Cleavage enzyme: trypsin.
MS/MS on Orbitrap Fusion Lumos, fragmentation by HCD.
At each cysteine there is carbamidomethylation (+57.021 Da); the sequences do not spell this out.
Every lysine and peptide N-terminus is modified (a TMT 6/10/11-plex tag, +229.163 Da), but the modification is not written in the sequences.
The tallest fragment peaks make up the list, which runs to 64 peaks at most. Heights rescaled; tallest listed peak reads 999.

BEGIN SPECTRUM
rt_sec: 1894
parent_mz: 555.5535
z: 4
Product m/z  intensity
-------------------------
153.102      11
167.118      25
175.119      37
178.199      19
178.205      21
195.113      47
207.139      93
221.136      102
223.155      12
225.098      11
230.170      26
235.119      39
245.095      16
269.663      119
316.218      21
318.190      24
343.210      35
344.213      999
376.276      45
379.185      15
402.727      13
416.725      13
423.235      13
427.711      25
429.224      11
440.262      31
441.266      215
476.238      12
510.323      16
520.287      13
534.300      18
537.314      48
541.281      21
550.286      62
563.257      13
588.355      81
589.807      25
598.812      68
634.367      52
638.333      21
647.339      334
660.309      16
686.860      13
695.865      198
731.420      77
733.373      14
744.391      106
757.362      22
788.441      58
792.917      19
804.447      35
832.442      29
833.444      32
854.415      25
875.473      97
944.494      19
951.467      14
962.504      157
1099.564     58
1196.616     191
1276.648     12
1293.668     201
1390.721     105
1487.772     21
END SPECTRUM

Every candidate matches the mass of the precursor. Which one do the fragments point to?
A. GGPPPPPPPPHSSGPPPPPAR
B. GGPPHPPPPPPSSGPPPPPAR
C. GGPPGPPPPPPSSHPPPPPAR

A - GGPPPPPPPPHSSGPPPPPAR. Tally of matched b and y ions: 22 for A, 11 for B and 8 for C.

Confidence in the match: very strong
Labelled peaks: int. PP-CO = 167.12 | y1 = 175.12 | int. PP = 195.11 | int. HS = 225.10 | cleaved tag = 230.17 | int. PH = 235.12 | a2 = 316.22 | y3 = 343.21 | b2 = 344.21 | y4-NH3 = 423.24 | int. PPPH = 429.22 | y4 = 440.26 | b3 = 441.27 | y5-NH3 = 520.29 | y5 = 537.31 | y11-H2O^2 = 541.28 | y11^2 = 550.29 | int. PPHSSG = 563.26 | y12-H2O^2 = 589.81 | y12^2 = 598.81 | y6 = 634.37 | y13-H2O^2 = 638.33 | y13^2 = 647.34 | y14-H2O^2 = 686.86 | y14^2 = 695.87 | y7 = 731.42 | y15^2 = 744.39 | y8 = 788.44 | y16^2 = 792.92 | y17-H2O^2 = 832.44 | y9 = 875.47 | y10-H2O = 944.49 | y10 = 962.50 | y11 = 1099.56 | y12 = 1196.62 | y13-NH3 = 1276.65 | y13 = 1293.67 | y14 = 1390.72 | y15 = 1487.77